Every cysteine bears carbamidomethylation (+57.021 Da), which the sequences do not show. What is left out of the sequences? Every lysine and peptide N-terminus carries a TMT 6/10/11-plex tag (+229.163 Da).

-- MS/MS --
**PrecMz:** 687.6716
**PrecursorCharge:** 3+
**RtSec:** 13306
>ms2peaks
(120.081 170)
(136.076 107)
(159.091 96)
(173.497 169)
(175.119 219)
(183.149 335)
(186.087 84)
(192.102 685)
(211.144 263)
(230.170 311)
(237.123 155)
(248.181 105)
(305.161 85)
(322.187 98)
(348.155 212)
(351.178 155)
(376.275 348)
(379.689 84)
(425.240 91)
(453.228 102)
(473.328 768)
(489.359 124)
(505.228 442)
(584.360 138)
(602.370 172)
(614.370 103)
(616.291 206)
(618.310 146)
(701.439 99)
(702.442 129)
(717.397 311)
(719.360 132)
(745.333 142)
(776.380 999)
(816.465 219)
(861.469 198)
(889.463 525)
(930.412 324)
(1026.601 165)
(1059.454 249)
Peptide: CDITGLLEGQEYMFR
Certainty: 99%
Mods: only the fixed ones
Formula: C87[13C]4H142N21[15N]O28S2
Share of listed intensity explained: 48%
Backbone bonds with an ion: 12 of 14
Neutral mass: 2059.993 Da
Assigned peaks:
175.12: y1
322.19: y2
453.23: y3
616.29: y4
745.33: y5
930.41: y7
1059.45: y8
505.23: b2
618.31: b3
719.36: b4
776.38: b5
889.46: b6
305.16: y2-NH3
861.47: a6
186.09: int. GQ
120.08: immonium F
136.08: immonium Y
230.17: tag ion

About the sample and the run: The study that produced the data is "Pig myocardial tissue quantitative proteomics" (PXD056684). The sample was prepared from Sus scrofa domesticus. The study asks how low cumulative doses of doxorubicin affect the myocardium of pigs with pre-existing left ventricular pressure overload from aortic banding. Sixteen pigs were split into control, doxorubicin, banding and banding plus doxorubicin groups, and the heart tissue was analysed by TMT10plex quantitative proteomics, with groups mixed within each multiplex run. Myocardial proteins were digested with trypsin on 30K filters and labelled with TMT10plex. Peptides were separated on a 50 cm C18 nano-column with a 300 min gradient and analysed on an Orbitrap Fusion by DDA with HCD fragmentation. Recorded for this sample: strain: Large White; material: myocardial tissue. Protein cleavage by trypsin. The spectra come from Orbitrap Fusion, and fragmentation was by HCD.